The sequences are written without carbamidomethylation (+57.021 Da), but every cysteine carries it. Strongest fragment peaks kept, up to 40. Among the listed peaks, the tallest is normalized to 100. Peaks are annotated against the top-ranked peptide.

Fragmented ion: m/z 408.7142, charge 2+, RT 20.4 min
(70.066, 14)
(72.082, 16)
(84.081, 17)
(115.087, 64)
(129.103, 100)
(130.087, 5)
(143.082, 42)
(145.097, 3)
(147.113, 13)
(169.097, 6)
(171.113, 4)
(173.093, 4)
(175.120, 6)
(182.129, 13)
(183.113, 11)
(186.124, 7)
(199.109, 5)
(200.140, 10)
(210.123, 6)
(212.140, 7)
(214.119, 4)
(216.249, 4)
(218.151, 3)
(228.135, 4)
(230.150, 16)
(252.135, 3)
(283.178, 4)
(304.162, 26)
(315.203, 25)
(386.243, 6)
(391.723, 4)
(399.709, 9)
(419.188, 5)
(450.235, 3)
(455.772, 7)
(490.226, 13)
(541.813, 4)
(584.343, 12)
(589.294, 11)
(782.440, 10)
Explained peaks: 175.120 = y1 +R | 304.162 = y2 +E | 419.188 = y3 +D | 490.226 = y4 +A | 589.294 = y5 +V | 228.135 = b2 +QV | 210.123 = b2-H2O | 200.140 = a2 | 399.709 = precursor-H2O 2+ | 72.082 = imm V
Peptide: QVVADER
Estimated probability: 0.98
Next best: none close
PTMs: none
Precursor error: +0.1 ppm
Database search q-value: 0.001
Protein: Uncharacterized protein (Esi_0010_0114, D8LC15)
Neutral mass: 815.414 Da

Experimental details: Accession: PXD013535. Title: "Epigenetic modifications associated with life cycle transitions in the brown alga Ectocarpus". Species: Ectocarpus siliculosus. Sample conditions: strain: Ec32; material: histones from isolated nuclei; extract: acid-extracted histones, SDS-PAGE gel band, protease digest. The proteins underwent trypsin digestion. Fragmentation: HCD; instrument: Q Exactive HF-X.